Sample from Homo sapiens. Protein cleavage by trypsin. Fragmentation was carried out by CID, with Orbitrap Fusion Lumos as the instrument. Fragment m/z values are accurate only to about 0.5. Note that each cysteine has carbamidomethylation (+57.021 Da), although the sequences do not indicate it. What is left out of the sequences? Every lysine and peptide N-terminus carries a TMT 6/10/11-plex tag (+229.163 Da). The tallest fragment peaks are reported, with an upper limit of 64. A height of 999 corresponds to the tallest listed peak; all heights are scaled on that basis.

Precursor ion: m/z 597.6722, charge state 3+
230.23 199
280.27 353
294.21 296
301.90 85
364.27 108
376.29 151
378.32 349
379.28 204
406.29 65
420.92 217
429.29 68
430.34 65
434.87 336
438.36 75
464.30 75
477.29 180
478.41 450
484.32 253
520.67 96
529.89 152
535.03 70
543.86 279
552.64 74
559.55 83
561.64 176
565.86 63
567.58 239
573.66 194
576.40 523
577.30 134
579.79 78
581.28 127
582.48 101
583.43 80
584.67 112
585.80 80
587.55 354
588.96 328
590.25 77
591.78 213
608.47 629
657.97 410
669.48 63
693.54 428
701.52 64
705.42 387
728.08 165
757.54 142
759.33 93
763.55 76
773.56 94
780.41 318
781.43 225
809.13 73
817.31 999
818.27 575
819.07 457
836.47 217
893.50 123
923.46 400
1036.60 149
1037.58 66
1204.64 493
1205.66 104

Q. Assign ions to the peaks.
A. 294.21 b1^2 | 378.32 b3^2 | 406.29 y3 | 434.87 b4^2 | 477.29 y4 | 478.41 b5^2 | 535.03 b6-18^2 | 543.86 b6^2 | 559.55 a1 | 576.40 y5 | 577.30 y5 iso1 | 587.55 b1 | 591.78 precursor-18^3 | 608.47 b7^2 | 657.97 b8^2 | 693.54 b9^2 | 705.42 y6 | 773.56 b10^2 | 809.13 b11^2 | 836.47 y7 | 923.46 y8 | 1036.60 y9 | 1037.58 y9 iso1 | 1204.64 y11 | 1205.66 y11 iso1

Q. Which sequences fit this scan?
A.
  KPALSMEVACAR | 99%

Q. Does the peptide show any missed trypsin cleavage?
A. No site was missed.